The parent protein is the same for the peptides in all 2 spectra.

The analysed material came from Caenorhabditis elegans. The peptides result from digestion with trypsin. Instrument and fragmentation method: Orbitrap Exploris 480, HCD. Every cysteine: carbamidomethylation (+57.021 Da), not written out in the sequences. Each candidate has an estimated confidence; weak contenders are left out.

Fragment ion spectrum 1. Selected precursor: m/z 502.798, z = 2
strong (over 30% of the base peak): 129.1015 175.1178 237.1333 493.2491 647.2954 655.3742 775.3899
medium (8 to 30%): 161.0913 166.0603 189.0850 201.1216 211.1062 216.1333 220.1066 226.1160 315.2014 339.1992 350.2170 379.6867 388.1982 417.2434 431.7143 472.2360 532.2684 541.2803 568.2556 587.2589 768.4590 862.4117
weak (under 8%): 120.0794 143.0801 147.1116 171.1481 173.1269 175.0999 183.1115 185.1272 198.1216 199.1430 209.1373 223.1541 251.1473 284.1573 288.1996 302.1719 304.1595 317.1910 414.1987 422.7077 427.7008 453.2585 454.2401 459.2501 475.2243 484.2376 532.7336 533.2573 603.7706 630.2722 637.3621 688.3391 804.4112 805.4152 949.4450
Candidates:
1. VHLPVGSPAK: near certain
Annotation: y1-H2O at 129.1015, y1 at 147.1116, y2-NH3 at 201.1216, a2 at 209.1373, b2 at 237.1333, y3 at 315.2014, b3 at 350.2170, y9++ at 453.2585, y5 at 459.2501, y7-H2O at 637.3621, y7 at 655.3742, y8 at 768.4590

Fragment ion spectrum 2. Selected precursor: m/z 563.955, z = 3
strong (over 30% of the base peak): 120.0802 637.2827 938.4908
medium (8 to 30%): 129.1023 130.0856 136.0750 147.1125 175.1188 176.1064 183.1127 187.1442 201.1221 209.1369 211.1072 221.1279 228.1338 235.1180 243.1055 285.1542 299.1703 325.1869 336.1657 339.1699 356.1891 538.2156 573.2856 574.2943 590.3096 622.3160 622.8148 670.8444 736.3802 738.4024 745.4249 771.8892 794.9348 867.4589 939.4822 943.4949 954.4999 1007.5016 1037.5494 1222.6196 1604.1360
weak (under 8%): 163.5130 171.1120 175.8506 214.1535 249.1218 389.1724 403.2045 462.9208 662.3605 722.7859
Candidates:
1. FTTPHVTGLVVDM[Oxidation]EK: near certain
Annotation: immonium F at 120.0802, y1-H2O at 129.1023, y1-NH3 at 130.0856, y1 at 147.1125, a2 at 221.1279, b2 at 249.1218, internal TPH at 336.1657, y4 at 538.2156, y5-CH4SO at 573.2856, y11++ at 622.3160, y11++ 13C at 622.8148, y5 at 637.2827, y12++ at 670.8444, y14++ at 771.8892, b9 at 954.4999, y9 at 1007.5016

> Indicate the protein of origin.
RSD-2 domain-containing protein (rsd-2, Q9XUE3).

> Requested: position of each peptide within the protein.
VHLPVGSPAK (223-232), FTTPHVTGLVVDMEK (668-682).

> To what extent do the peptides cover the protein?
Coverage by residue: 25 of 1319 (2%).